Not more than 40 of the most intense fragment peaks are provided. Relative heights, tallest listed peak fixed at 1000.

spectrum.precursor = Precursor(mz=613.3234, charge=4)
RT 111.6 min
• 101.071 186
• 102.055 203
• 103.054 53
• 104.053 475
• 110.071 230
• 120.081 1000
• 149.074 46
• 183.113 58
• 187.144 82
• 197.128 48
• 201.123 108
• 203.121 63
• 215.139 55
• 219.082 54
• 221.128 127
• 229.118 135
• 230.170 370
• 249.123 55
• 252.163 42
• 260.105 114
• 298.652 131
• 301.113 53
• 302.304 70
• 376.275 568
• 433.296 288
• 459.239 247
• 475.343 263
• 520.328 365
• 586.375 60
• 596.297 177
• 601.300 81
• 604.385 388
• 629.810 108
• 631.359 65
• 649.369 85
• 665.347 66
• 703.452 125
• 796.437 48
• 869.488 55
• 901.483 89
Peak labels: 376.275: y1 | 475.343: y2 | 604.385: y3 | 703.452: y4 | 229.118: b2 | 901.483: b8 | 601.300: b11^2 | 629.810: b12^2 | 586.375: y3-18 | 201.123: a2 | 301.113: int GQD | 101.071: imm Q | 102.055: imm E | 104.053: imm M | 110.071: imm H | 230.170: cleaved tag
Peptide candidates:
- VELHTHLAGQDGVMQMVEVK(+229.16) [good]
Mods: a TMT 6/10/11-plex tag on K20; Intensity explained: 50%; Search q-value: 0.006; Observed mass: 2449.264 Da; Stretches of unproven order: V1-E2, L3-A8, G9-D11, V13-M16

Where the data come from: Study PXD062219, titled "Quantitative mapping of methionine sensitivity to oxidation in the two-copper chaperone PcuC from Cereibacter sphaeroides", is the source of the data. Sample source (organism): Cereibacter sphaeroides. Experimental condition: material: purified recombinant protein (PcuC). The digestion used trypsin. Note that the instrument was Q Exactive.